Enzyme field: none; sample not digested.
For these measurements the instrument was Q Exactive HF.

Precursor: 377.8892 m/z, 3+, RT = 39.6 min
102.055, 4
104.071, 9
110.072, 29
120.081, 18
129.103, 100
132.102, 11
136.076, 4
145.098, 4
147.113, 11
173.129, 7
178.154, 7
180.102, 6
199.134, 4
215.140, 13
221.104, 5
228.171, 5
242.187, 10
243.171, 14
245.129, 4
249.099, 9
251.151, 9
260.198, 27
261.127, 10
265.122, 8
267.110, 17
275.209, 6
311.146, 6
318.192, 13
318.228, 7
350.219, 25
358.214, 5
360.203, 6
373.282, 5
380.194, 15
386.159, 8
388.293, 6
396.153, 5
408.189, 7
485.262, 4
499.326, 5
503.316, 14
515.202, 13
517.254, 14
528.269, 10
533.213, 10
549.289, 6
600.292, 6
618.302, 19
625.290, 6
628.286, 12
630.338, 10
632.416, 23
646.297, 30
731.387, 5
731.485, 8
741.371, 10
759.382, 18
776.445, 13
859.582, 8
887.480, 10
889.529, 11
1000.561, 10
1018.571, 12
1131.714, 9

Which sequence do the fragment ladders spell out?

The precursor appears at m/z 377.8892 with charge 3+; its neutral mass is 1130.646 Da.

From the C-terminus, the y series, with water plus one proton (19.018) as its origin:
y1 132.102: +113.084 = L/I
y2 260.198: +128.096 = K
y3 373.282: +113.084 = L/I
y 889.529: +516.247 = an open gap
y 1018.571: +129.042 = E
Mass difference, last y ion to MH+: 113.08 = L/I

For the b series, read from the N-terminus and start from a proton (1.007):
b 380.194: +379.187 = an open gap
b 646.297: +266.103 = a gap (could be E + H, in either order)
b 759.382: +113.085 = L/I
b 1000.561: +241.179 = a gap (could be K + L/I, in either order)
Difference between MH+ less water and the last b ion: 113.08 = L/I

From b 380.194, y 889.529 and the neutral mass: 137.06 = H

These singly charged ions give only part of the sequence: LEH(266.103 Da)LLKL. Leu and Ile weigh the same, so both are written L.

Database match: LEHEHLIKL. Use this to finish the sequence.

- EH: calculated 266.102, observed 266.103
Total: 1130.645 Da calculated, 1130.646 Da from the precursor.

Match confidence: 99%
Ions assigned: 102.055 is imm(E); 110.072 is imm(H); 132.102 is y_1; 215.140 is a_2; 242.187 is y_2-H2O; 243.171 is y_2-NH3; 260.198 is y_2; 373.282 is y_3; 380.194 is b_3; 396.153 is internal EHE; 517.254 is internal HEHL; 533.213 is internal EHEH; 618.302 is a_5; 628.286 is b_5-H2O; 646.297 is b_5; 731.387 is a_6; 741.371 is b_6-H2O; 759.382 is b_6; 889.529 is y_7; 1000.561 is b_8; 1018.571 is y_8
Further peaks fit a co-eluting peptide: ATVKVPFLKK, charge 3, m/z 377.58; its peaks: 147.113 is y_1; 275.209 is y_2; 388.293 is y_3; 499.326 is b_5; 632.416 is y_5; 731.485 is y_6; 859.582 is y_7